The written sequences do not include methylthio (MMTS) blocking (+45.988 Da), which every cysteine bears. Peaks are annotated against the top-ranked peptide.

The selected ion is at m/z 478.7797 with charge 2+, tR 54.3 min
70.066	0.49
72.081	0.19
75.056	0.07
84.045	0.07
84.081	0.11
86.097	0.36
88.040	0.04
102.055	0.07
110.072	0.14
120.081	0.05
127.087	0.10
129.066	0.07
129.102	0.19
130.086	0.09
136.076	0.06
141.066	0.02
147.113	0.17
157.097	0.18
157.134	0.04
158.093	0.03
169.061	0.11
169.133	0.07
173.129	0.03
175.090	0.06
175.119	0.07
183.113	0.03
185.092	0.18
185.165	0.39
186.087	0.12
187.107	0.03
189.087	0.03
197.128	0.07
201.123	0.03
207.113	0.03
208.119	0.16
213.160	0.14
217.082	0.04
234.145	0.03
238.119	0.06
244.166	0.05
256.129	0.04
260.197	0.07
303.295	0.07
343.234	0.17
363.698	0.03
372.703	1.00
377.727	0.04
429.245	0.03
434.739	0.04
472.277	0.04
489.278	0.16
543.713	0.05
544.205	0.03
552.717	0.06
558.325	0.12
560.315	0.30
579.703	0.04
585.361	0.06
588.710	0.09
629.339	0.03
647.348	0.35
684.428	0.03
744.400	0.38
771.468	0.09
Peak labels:
175.119: y1 +R
489.278: y5
560.315: y6 +A
647.348: y7 +S
744.400: y8 +P
372.703: y8^2+
429.245: y9^2+ +L
213.160: b2 +VL
158.093: y1-NH3
629.339: y7-H2O
363.698: y8-H2O^2+
185.165: a2
129.066: internal-AG
129.102: internal-VG-CO
157.097: internal-VG
173.129: internal-TV-CO
183.113: internal-TV-H2O
185.092: internal-PS
201.123: internal-TV
238.119: internal-PSA-H2O
256.129: internal-PSA
70.066: immonium P
72.081: immonium V
86.097: immonium L/I
Best hit: VLPSAGTVGR
Estimated confidence: very high
Other possibilities: none
Modified residues: none; Elemental formula: C41H73N13O13; Theoretical neutral mass: 955.5451 Da; Precursor mass error: -0.2 ppm; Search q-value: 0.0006; Neutral mass: 955.545 Da; Residues whose order the peaks leave open: G6-G9

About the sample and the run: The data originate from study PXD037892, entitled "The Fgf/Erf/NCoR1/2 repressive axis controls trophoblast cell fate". The analysed material came from Mus musculus. The sample: strain: TSGFP trophoblast stem cell line; material: trophoblast stem cells; genotype: Tbl1x-3xFlag overexpression; treatment: PD0325901; dose: 3 µM; extract: anti-FLAG co-immunoprecipitation of nuclear extract, on-bead digest; method: Q Exactive HF. Protein digestion was performed with trypsin. Fragmentation: HCD.